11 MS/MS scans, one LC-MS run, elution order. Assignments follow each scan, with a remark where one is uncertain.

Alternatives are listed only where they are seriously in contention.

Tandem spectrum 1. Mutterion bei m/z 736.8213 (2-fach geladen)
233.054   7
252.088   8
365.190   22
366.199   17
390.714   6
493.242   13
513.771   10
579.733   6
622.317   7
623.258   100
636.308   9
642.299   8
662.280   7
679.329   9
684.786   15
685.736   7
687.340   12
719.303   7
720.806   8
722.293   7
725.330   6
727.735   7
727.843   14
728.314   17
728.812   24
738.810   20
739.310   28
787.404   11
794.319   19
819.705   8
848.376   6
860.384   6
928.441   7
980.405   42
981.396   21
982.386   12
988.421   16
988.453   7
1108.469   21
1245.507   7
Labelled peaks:
b3: 365.190
b4: 493.242
y10 2+: 623.258
b5: 679.329
precursor-NH3 2+: 728.314
precursor-NH3 2+ 13C: 728.812
y7: 794.319
y8: 980.405
y9: 1108.469
y10: 1245.507
Interpretation: NIHQWC[Carbamidomethyl]GSNSNR
Reliability: 0.80
Neutral mass: 1471.628 Da

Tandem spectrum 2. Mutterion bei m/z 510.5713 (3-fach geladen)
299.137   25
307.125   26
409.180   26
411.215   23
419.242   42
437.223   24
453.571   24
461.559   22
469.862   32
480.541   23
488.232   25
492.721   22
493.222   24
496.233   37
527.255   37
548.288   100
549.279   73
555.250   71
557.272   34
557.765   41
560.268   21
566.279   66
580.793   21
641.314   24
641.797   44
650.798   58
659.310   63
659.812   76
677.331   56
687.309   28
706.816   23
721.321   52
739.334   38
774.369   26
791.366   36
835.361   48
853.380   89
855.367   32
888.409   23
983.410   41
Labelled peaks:
y3: 419.242
y8 2+: 488.232
a5: 527.255
y4: 548.288
b5: 555.250
y9-H2O 2+: 557.272
y9-NH3 2+: 557.765
y9 2+: 566.279
y11-NH3 2+: 650.798
y11 2+: 659.310
y11 2+ 13C: 659.812
y5: 677.331
b7-H2O: 721.321
b7: 739.334
y6: 791.366
b8-H2O: 835.361
b8: 853.380
Interpretation: [Glu->pyro-Glu]-ETGERPSNEEIMR
Reliability: 0.55
Neutral mass: 1528.692 Da

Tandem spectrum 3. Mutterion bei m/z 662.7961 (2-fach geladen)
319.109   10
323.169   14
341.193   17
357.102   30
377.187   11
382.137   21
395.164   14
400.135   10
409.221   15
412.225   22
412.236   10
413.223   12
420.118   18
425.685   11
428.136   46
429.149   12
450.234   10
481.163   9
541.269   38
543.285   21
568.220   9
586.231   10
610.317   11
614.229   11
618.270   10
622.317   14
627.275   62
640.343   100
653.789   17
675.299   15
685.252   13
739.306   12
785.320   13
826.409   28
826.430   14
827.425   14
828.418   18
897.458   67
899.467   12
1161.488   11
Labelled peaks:
y3: 341.193
int(SN[Ammonia-loss]GD): 357.102
int(EAHG): 395.164
y4: 412.225
b5: 428.136
b6-H2O: 481.163
y5: 541.269
y12-H2O 2+: 618.270
y6-H2O: 622.317
y12 2+: 627.275
y6: 640.343
precursor-H2O 2+: 653.789
b7: 685.252
y7: 826.430
y8: 897.458
Interpretation: ASN[Ammonia-loss]GDAWVEAHGK
Reliability: 0.70
Neutral mass: 1323.578 Da

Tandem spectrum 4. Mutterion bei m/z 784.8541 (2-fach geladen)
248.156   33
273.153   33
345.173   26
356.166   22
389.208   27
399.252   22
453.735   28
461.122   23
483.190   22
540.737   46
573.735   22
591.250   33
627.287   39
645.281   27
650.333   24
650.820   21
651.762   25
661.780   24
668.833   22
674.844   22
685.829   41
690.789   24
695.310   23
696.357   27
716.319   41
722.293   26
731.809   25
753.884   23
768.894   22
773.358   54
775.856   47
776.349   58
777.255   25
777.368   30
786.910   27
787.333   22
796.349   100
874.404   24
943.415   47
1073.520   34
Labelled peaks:
y2: 248.156
y3-H2O: 345.173
y9 2+: 540.737
y6: 695.310
b6: 773.358
precursor-H2O 2+: 775.856
precursor-NH3 2+: 776.349
y7: 796.349
b7: 874.404
y8: 943.415
Interpretation: [Glu->pyro-Glu]-EIYTHFTC[Carbamidomethyl]ATDTK
Reliability: 0.30
Neutral mass: 1567.694 Da

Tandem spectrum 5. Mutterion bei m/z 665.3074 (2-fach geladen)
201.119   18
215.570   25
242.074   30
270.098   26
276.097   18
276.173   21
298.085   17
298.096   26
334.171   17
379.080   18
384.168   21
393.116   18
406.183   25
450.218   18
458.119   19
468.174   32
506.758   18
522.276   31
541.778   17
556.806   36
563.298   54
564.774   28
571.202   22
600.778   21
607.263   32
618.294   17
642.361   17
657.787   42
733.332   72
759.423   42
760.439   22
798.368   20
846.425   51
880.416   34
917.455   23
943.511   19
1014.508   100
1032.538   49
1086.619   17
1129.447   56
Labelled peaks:
a2: 270.098
b2: 298.096
b6 2+: 384.168
y4: 450.218
b3: 458.119
y5: 563.298
b4: 571.202
y7: 759.423
b7: 880.416
y9: 1032.538
Interpretation: C[Carbamidomethyl]HC[Carbamidomethyl]LPVLSTDK
Reliability: 0.98
Precursor error: -16.1 ppm
Neutral mass: 1328.600 Da

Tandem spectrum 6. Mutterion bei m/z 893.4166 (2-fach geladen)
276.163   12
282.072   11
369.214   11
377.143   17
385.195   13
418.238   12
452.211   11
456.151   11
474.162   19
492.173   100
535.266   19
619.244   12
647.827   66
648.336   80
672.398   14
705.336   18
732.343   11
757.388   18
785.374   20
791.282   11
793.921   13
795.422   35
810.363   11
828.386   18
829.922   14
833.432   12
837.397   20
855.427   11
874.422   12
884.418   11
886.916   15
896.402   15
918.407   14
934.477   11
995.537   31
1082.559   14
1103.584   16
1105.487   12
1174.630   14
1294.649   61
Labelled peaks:
b4: 377.143
b5-H2O: 474.162
b5: 492.173
y5: 535.266
y12 2+: 647.827
y13 2+: 705.336
b8: 791.282
y7: 795.422
precursor-H2O 2+: 884.418
y9: 995.537
y10: 1082.559
y12: 1294.649
Interpretation: MSASDPN[Deamidated]SSIFLTDTAK
Reliability: 0.85
Precursor error: +2.7 ppm
Neutral mass: 1784.819 Da

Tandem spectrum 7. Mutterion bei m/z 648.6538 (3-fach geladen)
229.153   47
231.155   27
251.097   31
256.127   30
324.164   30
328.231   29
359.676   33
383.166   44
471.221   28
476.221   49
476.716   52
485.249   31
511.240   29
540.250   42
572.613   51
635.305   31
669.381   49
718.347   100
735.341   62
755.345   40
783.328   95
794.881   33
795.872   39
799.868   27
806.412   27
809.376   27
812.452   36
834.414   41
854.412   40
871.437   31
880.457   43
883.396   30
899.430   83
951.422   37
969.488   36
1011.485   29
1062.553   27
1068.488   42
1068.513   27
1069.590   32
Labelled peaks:
y2: 229.153
int(SHV): 324.164
b7-H2O 2+: 383.166
b9-H2O 2+: 476.221
b9-NH3 2+: 476.716
int(LFSH): 485.249
a7: 755.345
b7: 783.328
b14-H2O 2+: 799.868
y7: 812.452
b9-H2O: 951.422
y9: 1062.553
Interpretation: RTHN[Deamidated]GESVSYLFSHVPL
Reliability: 0.35
Neutral mass: 1942.940 Da

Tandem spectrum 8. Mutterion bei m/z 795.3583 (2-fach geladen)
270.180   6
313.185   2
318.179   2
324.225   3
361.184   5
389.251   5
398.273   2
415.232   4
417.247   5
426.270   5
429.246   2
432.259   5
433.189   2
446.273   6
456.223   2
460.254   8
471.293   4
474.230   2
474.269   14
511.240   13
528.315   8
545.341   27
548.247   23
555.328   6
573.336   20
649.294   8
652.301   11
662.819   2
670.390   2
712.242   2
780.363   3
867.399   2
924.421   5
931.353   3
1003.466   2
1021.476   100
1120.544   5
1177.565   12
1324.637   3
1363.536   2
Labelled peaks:
b3: 324.225
b5: 528.315
y6: 652.301
y7: 780.363
y8: 931.353
y12: 1363.536
Interpretation: IIPGFMC[Trioxidation]QGGDFTR
Reliability: 0.40
Neutral mass: 1588.702 Da

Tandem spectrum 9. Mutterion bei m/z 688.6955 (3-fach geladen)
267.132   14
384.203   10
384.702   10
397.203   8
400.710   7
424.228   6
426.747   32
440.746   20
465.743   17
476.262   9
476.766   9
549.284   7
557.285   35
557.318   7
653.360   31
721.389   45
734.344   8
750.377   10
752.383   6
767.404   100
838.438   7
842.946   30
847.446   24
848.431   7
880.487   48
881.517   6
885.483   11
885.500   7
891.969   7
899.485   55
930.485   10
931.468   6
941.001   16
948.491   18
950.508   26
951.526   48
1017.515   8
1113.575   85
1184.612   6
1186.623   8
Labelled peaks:
y2: 267.132
b7 2+: 384.203
b8 2+: 440.746
b9 2+: 476.262
b9 2+ 13C: 476.766
y10 2+: 557.285
b6: 653.360
y6: 721.389
b7-NH3: 750.377
b7: 767.404
b16 2+: 842.946
b8: 880.487
b17 2+: 899.485
b18-H2O 2+: 941.001
b9: 951.526
y10: 1113.575
y11: 1184.612
Interpretation: KPADLQNLAPGTHPPFITF
Reliability: 0.90
Precursor error: -9.4 ppm
Neutral mass: 2063.065 Da

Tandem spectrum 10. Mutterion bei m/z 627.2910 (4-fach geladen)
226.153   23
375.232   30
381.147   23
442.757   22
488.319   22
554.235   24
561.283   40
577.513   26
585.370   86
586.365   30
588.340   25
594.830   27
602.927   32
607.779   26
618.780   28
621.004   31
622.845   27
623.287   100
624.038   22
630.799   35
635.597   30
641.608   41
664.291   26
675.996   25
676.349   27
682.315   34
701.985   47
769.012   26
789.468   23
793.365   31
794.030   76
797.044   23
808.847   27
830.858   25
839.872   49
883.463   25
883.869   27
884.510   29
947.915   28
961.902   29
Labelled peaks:
y3: 375.232
y4: 488.319
y5: 585.370
b11-NH3 2+: 664.291
b14 2+: 830.858
y14 2+: 839.872
Interpretation: KGWEVVESDLYAMNFNPIISR + a calcium ion in place of two protons (+37.947 Da) (site open)
Reliability: 0.40
Neutral mass: 2505.135 Da

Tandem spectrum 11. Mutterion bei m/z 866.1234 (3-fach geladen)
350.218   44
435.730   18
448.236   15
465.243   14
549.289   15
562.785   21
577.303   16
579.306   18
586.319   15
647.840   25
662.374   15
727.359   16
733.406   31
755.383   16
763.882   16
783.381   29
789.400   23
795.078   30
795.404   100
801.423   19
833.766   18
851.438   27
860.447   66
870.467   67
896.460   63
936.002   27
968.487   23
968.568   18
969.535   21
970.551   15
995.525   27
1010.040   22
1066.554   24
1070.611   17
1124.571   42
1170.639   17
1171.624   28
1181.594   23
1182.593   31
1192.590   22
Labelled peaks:
b3: 350.218
y8 2+: 435.730
y4: 448.236
b4: 465.243
y5: 549.289
b10 2+: 562.785
y11-H2O 2+: 577.303
y11 2+: 586.319
b12 2+: 647.840
y6: 662.374
y7: 733.406
b14-NH3 2+: 755.383
b14 2+: 763.882
b7: 783.381
y22 3+: 795.404
y15 2+: 801.423
precursor-NH3 3+: 860.447
y8: 870.467
b8: 896.460
y18 2+: 936.002
y9: 969.535
b9: 995.525
y20 2+: 1066.554
b10: 1124.571
y11: 1171.624
b11: 1181.594
b11 13C: 1182.593
y22 2+: 1192.590
Interpretation: VIHDNFGIVEGLMTTVHAITATQ[Deamidated]K
Reliability: 0.95
Precursor error: +4.5 ppm
Neutral mass: 2595.348 Da

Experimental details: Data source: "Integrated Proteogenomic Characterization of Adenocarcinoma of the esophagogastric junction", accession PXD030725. Sample: Homo sapiens. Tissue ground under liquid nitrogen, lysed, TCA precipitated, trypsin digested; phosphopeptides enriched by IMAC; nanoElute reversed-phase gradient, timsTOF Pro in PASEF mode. Experimental condition: material: esophagogastric junction tissue. Enzyme used for proteolysis: trypsin.